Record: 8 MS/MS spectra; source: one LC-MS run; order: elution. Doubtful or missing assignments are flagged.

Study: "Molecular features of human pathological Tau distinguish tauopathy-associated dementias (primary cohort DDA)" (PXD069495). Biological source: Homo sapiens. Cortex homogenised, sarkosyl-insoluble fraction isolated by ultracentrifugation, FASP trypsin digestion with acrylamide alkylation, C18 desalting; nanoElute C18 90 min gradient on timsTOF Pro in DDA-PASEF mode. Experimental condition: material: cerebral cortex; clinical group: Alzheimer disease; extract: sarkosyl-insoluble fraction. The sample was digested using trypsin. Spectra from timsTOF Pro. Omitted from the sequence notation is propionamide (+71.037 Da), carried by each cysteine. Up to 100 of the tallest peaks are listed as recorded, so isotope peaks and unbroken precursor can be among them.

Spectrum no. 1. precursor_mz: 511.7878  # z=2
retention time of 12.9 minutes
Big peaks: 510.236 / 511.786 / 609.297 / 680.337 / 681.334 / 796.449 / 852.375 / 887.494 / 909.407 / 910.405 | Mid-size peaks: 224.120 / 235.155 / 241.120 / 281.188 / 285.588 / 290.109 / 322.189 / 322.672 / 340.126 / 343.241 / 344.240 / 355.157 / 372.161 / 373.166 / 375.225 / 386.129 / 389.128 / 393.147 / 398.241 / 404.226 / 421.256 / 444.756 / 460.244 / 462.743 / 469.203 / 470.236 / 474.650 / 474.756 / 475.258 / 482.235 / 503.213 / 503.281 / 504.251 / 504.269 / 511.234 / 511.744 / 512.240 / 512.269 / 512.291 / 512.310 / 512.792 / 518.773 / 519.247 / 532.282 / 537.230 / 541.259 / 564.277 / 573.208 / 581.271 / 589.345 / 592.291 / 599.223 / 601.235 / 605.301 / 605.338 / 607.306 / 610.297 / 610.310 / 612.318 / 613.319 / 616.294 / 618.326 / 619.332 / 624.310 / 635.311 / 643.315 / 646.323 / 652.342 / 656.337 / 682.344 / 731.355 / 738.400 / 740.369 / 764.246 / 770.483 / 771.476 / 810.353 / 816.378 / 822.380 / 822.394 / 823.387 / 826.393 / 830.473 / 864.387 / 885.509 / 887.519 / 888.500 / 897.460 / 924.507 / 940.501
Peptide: HDSAVVAPVK (confidence 98%)
Precursor error: +5.3 ppm
Protein: Microtubule-associated protein 6 (MAP6, Q96JE9)
Peaks accounted for: 343.241 [y3]; 770.483 [y8]; 885.509 [y9]; 340.126 [b3]; 609.297 [b6]; 680.337 [b7]; 393.147 [b4-H2O]; 652.342 [a7]; 503.281 [precursor-NH3^2]; 511.786 [precursor^2]; 512.291 [precursor^2 iso1]; 512.792 [precursor^2 iso2]; 610.297 [b6 iso1]; 681.334 [b7 iso1]; 682.344 [b7 iso2]

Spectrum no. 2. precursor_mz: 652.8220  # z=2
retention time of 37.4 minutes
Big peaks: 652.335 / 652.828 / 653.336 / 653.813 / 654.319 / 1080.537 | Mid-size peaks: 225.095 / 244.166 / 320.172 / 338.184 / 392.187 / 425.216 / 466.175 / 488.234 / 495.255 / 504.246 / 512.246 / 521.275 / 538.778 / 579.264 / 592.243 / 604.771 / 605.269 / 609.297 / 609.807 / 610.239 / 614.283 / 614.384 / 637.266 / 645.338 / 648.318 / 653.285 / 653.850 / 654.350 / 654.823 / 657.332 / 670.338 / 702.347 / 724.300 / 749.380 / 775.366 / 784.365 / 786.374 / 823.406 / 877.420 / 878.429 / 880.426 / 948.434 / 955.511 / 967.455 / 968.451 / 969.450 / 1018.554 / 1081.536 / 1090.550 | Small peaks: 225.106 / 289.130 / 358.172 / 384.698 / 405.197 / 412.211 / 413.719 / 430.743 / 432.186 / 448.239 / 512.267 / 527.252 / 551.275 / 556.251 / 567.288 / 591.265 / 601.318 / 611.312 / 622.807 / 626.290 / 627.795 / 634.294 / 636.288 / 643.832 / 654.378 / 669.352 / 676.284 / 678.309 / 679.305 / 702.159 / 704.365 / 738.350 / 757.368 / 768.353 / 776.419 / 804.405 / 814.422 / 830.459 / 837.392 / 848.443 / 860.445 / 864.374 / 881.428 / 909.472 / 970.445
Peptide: SHISMLDYNPK (confidence 99%)
Precursor error: +4.9 ppm
Protein: Noelin (OLFM1, Q99784)
Peaks accounted for: 244.166 [y2]; 521.275 [y4]; 636.288 [y5]; 749.380 [y6]; 880.426 [y7]; 967.455 [y8]; 1080.537 [y9]; 609.297 [y10^2]; 225.095 [b2]; 338.184 [b3]; 425.216 [b4]; 556.251 [b5]; 669.352 [b6]; 784.365 [b7]; 504.246 [y4-NH3]; 320.172 [b3-H2O]; 881.428 [y7 iso1]; 968.451 [y8 iso1]; 969.450 [y8 iso2]; 1081.536 [y9 iso1]

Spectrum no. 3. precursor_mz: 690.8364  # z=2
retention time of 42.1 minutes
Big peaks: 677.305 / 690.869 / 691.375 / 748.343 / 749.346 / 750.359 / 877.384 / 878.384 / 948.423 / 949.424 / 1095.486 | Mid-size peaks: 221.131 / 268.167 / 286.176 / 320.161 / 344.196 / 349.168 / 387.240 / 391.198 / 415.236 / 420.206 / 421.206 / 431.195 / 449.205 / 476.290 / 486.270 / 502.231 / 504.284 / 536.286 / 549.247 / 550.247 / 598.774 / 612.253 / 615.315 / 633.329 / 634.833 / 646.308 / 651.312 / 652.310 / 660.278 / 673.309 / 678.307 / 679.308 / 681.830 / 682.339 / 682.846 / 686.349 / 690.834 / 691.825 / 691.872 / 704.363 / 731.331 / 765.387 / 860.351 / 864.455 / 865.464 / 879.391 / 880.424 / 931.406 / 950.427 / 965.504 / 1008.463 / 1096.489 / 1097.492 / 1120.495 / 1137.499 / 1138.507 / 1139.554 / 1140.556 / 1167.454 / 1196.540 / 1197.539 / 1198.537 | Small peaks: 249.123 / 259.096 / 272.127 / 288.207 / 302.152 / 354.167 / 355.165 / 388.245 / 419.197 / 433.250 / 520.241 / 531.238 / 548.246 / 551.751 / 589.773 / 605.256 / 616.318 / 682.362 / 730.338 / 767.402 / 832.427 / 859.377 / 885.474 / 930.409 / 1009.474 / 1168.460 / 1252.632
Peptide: ALTFAEAQEACR (confidence 99%)
Precursor error: +5.7 ppm
Protein: Neurocan core protein (NCAN, O14594)
Peaks accounted for: 349.168 [y2]; 420.206 [y3]; 549.247 [y4]; 677.305 [y5]; 748.343 [y6]; 877.384 [y7]; 948.423 [y8]; 1095.486 [y9]; 548.246 [y9^2]; 1196.540 [y10]; 598.774 [y10^2]; 286.176 [b3]; 433.250 [b4]; 504.284 [b5]; 633.329 [b6]; 704.363 [b7]; 832.427 [b8]; 531.238 [y4-H2O]; 660.278 [y5-NH3]; 730.338 [y6-H2O]; 859.377 [y7-H2O]; 860.351 [y7-NH3]; 930.409 [y8-H2O]; 931.406 [y8-NH3]; 589.773 [y10-H2O^2]; 646.308 [y11-H2O^2]; 268.167 [b3-H2O]; 415.236 [b4-H2O]; 486.270 [b5-H2O]; 615.315 [b6-H2O]; 686.349 [b7-H2O]; 476.290 [a5]; 681.830 [precursor-H2O^2]; 690.834 [precursor^2]; 249.123 [int(TF)]; 272.127 [int(AEA)]; 302.152 [int(TFA-H2O)]; 320.161 [int(TFA)]; 419.197 [int(FAEA)]; 449.205 [int(TFAE)]; 421.206 [y3 iso1]; 550.247 [y4 iso1]; 616.318 [b6-H2O iso1]; 678.307 [y5 iso1]; 679.308 [y5 iso2]; 749.346 [y6 iso1]; 878.384 [y7 iso1]; 879.391 [y7 iso2]; 949.424 [y8 iso1]; 950.427 [y8 iso2]; 1096.489 [y9 iso1]; 1097.492 [y9 iso2]; 1197.539 [y10 iso1]; 1198.537 [y10 iso2]

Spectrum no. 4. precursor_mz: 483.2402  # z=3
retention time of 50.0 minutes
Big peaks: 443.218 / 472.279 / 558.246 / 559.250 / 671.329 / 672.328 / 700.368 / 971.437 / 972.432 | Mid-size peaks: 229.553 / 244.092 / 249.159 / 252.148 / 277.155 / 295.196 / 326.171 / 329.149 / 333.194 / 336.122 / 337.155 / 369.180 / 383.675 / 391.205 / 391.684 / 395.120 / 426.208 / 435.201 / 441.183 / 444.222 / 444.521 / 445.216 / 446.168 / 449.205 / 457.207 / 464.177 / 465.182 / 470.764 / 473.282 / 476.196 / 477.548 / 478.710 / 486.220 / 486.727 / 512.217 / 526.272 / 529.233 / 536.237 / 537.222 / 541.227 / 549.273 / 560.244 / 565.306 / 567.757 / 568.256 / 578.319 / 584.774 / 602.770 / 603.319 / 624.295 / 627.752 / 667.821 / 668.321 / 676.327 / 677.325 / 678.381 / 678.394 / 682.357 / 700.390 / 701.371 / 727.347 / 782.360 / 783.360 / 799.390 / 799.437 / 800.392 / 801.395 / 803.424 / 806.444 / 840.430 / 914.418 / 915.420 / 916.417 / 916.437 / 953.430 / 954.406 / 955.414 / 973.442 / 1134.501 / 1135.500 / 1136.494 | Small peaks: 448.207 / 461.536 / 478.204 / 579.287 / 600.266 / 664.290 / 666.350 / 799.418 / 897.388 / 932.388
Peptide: LSLYGDQIDMHR (confidence 99%)
Precursor error: +4.3 ppm
Protein: Isochorismatase domain-containing protein 1 (ISOC1, Q96CN7)
Peaks accounted for: 443.218 [y3]; 558.246 [y4]; 671.329 [y5]; 799.390 [y6]; 914.418 [y7]; 971.437 [y8]; 486.220 [y8^2]; 1134.501 [y9]; 567.757 [y9^2]; 624.295 [y10^2]; 541.227 [y4-NH3]; 782.360 [y6-NH3]; 391.684 [y6-NH3^2]; 897.388 [y7-NH3]; 953.430 [y8-H2O]; 954.406 [y8-NH3]; 244.092 [int(DQ)]; 249.159 [int(LY-CO)]; 277.155 [int(LY)]; 336.122 [int(YGD)]; 449.205 [int(LYGD)]; 464.177 [int(YGDQ)]; 444.222 [y3 iso1]; 486.727 [y8^2 iso1]; 559.250 [y4 iso1]; 568.256 [y9^2 iso1]; 672.328 [y5 iso1]; 783.360 [y6-NH3 iso1]; 800.392 [y6 iso1]; 915.420 [y7 iso1]; 916.417 [y7 iso2]; 955.414 [y8-NH3 iso1]; 972.432 [y8 iso1]; 973.442 [y8 iso2]; 1135.500 [y9 iso1]; 1136.494 [y9 iso2]

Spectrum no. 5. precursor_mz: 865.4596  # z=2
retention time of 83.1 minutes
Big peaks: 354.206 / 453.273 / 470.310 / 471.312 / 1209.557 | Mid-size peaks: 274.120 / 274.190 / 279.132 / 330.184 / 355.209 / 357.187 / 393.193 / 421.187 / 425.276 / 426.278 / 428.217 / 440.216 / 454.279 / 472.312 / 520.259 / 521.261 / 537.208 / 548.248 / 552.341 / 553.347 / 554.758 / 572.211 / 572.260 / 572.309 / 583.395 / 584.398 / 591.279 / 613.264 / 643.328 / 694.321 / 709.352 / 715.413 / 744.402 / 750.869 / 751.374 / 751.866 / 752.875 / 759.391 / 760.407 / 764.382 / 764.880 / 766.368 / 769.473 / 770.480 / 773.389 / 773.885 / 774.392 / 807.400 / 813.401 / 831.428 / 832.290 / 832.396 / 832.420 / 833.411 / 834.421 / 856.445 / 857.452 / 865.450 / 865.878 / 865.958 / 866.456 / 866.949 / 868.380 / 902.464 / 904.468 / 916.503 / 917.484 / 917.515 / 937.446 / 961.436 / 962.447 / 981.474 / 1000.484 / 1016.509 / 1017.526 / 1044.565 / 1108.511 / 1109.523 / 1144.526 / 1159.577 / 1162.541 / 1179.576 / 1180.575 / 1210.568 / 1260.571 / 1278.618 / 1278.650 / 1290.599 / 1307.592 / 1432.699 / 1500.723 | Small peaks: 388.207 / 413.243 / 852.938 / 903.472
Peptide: AILDGTDQM[Oxidation]WLPVVR (confidence 99%)
Precursor error: +10.3 ppm
Protein: Phosphoglycerate mutase 2 (PGAM2, P15259)
Peaks accounted for: 274.190 [y2]; 470.310 [y4]; 583.395 [y5]; 769.473 [y6]; 916.503 [y7]; 1044.565 [y8]; 1159.577 [y9]; 1432.699 [y12]; 773.389 [y13^2]; 413.243 [b4]; 961.436 [b9]; 1260.571 [b11]; 764.382 [y13-H2O^2]; 856.445 [precursor-H2O^2]; 865.450 [precursor^2]; 471.312 [y4 iso1]; 472.312 [y4 iso2]; 584.398 [y5 iso1]; 764.880 [y13-H2O^2 iso1]; 770.480 [y6 iso1]; 773.885 [y13^2 iso1]; 774.392 [y13^2 iso2]; 865.958 [precursor^2 iso1]; 866.456 [precursor^2 iso2]; 962.447 [b9 iso1]

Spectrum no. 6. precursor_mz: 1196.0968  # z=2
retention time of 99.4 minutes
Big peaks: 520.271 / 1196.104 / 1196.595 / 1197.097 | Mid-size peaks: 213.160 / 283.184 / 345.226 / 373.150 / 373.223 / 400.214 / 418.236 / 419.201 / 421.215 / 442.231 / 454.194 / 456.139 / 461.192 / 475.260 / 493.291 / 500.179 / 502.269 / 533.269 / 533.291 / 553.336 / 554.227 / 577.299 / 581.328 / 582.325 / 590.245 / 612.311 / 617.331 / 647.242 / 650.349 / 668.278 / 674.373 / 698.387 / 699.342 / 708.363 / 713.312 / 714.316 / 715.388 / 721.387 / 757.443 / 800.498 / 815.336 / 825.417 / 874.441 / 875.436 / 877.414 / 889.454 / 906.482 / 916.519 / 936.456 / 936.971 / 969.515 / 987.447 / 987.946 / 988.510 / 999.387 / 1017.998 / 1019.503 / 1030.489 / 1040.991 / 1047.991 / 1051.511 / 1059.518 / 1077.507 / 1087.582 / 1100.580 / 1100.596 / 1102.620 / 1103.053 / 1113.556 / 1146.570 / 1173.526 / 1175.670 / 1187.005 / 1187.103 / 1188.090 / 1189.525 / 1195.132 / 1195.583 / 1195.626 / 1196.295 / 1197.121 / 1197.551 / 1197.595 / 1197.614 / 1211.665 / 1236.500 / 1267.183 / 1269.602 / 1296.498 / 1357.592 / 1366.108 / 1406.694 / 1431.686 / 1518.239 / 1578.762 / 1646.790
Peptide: VSIGYPQELLSFAYDSTFPTR (confidence 99%)
Precursor error: -0.2 ppm
Protein: Cytosolic purine 5'-nucleotidase (NT5C2, P49902)
Peaks accounted for: 373.223 [y3]; 708.363 [y6]; 1646.790 [y14]; 936.456 [y16^2]; 1017.998 [y17^2]; 1103.053 [y19^2]; 1146.570 [y20^2]; 520.271 [b5]; 617.331 [b6]; 874.441 [b8]; 1100.596 [b10]; 502.269 [b5-H2O]; 969.515 [b9-H2O]; 1187.103 [precursor-H2O^2]; 1196.104 [precursor^2]

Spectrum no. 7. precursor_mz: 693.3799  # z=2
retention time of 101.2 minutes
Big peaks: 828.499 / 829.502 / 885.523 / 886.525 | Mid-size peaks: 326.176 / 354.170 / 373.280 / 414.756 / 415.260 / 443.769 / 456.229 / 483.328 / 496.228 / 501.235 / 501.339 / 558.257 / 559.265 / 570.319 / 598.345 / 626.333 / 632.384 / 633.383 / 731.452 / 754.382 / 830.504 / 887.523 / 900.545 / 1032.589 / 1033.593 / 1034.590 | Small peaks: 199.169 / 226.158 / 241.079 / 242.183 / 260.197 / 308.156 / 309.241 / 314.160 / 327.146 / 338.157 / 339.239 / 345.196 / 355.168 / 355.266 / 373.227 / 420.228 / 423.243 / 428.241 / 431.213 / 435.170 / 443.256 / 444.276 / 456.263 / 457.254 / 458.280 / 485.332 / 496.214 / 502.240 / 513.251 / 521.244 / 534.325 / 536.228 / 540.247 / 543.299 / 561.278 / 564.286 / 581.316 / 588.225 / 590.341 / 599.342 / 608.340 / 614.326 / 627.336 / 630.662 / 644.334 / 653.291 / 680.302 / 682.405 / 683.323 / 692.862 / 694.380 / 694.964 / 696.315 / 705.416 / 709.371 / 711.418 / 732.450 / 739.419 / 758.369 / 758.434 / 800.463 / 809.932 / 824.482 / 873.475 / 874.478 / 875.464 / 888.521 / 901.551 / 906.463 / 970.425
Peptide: [Glu->pyro-Glu]-EEIFGPVMQILK (confidence 75%)
Peaks accounted for: 260.197 [y2]; 373.280 [y3]; 501.339 [y4]; 632.384 [y5]; 731.452 [y6]; 828.499 [y7]; 414.756 [y7^2]; 885.523 [y8]; 1032.589 [y9]; 241.079 [b2]; 354.170 [b3]; 501.235 [b4]; 558.257 [b5]; 754.382 [b7]; 483.328 [y4-H2O]; 540.247 [b5-H2O]; 326.176 [a3]; 456.229 [int(PVMQ)]; 415.260 [y7^2 iso1]; 502.240 [b4 iso1]; 633.383 [y5 iso1]; 732.450 [y6 iso1]; 829.502 [y7 iso1]; 830.504 [y7 iso2]; 886.525 [y8 iso1]; 887.523 [y8 iso2]; 888.521 [y8 iso3]; 1033.593 [y9 iso1]; 1034.590 [y9 iso2]

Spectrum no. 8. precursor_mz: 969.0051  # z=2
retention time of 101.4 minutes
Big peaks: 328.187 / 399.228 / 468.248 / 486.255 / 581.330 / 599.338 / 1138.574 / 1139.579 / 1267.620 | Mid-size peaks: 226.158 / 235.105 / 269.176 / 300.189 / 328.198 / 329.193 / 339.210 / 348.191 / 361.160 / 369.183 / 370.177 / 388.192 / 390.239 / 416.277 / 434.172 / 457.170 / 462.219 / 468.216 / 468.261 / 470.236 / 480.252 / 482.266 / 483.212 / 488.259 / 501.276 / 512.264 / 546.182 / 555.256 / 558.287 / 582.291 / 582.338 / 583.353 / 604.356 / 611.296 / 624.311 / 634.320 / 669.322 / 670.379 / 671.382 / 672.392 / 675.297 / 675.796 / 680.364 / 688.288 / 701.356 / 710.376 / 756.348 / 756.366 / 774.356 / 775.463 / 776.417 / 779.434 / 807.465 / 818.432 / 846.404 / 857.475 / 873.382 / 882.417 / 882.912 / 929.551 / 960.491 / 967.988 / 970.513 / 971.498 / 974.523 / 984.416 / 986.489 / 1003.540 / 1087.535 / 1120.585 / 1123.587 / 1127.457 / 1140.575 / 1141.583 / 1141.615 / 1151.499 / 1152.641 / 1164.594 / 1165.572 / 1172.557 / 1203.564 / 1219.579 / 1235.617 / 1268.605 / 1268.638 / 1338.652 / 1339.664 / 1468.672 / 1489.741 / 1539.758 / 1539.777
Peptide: [Formyl]-SLVASLAEPDFVVTDFAK (confidence 90%)
Precursor error: +6.5 ppm
Protein: Ubiquitin-like modifier-activating enzyme 1 (UBA1, P22314)
Peaks accounted for: 480.252 [y4]; 680.364 [y6]; 779.434 [y7]; 1138.574 [y10]; 1267.620 [y11]; 634.320 [y11^2]; 1338.652 [y12]; 328.187 [b3]; 399.228 [b4]; 486.255 [b5]; 599.338 [b6]; 670.379 [b7]; 348.191 [y3-NH3]; 512.264 [y9-H2O^2]; 1120.585 [y10-H2O]; 468.248 [b5-H2O]; 581.330 [b6-H2O]; 300.189 [a3]; 960.491 [precursor-NH3^2]; 329.193 [b3 iso1]; 582.338 [b6-H2O iso1]; 671.382 [b7 iso1]; 1139.579 [y10 iso1]; 1140.575 [y10 iso2]; 1141.583 [y10 iso3]